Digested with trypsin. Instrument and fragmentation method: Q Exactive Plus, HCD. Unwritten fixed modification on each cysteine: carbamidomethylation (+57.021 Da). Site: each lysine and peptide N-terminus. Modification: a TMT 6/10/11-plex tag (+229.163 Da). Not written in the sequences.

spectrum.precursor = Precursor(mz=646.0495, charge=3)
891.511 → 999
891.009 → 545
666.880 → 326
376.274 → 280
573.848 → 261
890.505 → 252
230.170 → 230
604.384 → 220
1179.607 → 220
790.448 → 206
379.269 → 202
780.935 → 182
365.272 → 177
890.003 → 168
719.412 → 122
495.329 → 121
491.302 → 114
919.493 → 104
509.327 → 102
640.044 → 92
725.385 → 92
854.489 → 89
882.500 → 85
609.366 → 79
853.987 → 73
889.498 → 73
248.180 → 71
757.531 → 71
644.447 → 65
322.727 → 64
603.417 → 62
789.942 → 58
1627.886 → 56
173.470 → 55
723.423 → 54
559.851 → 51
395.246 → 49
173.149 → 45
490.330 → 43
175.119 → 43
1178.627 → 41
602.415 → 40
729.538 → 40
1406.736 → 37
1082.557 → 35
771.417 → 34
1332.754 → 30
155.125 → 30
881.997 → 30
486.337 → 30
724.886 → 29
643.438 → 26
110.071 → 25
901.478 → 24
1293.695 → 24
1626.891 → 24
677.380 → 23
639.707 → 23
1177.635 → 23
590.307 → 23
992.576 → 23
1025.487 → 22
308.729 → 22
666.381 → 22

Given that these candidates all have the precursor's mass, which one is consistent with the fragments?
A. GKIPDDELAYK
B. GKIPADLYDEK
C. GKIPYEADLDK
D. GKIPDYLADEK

GKIPYEADLDK, candidate C.

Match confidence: almost certain, 99%
What each peak is:
tag ion 230.170
b2(2+) 322.727
y1 376.274
b3(2+) 379.269
y2 491.302
b5(2+) 509.327
b6(2+) 573.848
y8(2+) 590.307
y3 604.384
b7(2+) 609.366
precursor-H2O(3+) 640.044
b2 644.447
b8(2+) 666.880
y4 719.412
b9(2+) 723.423
a3 729.538
b3 757.531
b10(2+) 780.935
y5 790.448
y6-H2O 901.478
y6 919.493
y7 1082.557
y8 1179.607
b8 1332.754